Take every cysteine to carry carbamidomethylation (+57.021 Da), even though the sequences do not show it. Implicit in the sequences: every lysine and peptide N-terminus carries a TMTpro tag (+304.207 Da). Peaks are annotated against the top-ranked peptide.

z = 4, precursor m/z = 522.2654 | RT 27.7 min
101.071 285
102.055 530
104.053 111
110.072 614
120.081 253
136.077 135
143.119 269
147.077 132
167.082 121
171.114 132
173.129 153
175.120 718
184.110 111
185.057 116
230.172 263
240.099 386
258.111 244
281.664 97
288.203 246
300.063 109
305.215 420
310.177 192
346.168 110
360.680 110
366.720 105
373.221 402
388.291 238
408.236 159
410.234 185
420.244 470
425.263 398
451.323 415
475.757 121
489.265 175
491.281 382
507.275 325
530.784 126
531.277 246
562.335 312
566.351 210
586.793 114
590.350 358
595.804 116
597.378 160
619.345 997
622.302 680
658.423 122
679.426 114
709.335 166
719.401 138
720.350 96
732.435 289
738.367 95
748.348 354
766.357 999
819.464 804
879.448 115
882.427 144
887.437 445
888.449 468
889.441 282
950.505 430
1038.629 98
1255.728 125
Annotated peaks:
101.071,imm Q
102.055,imm E
104.053,imm M
110.072,imm H
143.119,int(GL-CO)
171.114,int(GL)
175.120,y1
240.099,int(EQ-H2O)
258.111,int(EQ)
281.664,y4²⁺
288.203,y2
305.215,tag ion
310.177,y5²⁺
366.720,y6²⁺
408.236,y3-NH3
410.234,y7²⁺
420.244,b1
425.263,y3
475.757,y8²⁺
489.265,b2-H2O
507.275,b2
530.784,y9-H2O²⁺
531.277,y9-NH3²⁺
619.345,y5
622.302,b3
709.335,b4
732.435,y6
738.367,a5
748.348,b5-H2O
766.357,b5
819.464,y7
879.448,b6
950.505,y8
Leading candidate: DSDSGLEQMSIGHHIR
Posterior probability: 99%
Chemical formula: C80[13C]7H141N25[15N]2O30S
Monoisotopic mass: 2085.0234 Da
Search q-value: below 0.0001
Protein: Myeloid leukemia factor 2 (Mlf2, Q99KX1)
Location: 142-157
Species: Mus musculus
Precursor neutral mass: 2085.032 Da

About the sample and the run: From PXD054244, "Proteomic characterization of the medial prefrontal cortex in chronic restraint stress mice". This sample is of Mus musculus origin. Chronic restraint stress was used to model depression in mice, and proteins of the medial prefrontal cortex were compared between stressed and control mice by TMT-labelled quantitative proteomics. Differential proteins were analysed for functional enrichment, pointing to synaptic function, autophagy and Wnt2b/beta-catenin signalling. Sample details: material: medial prefrontal cortex. For digestion, trypsin was used. The mass spectrometer was Orbitrap Fusion Lumos.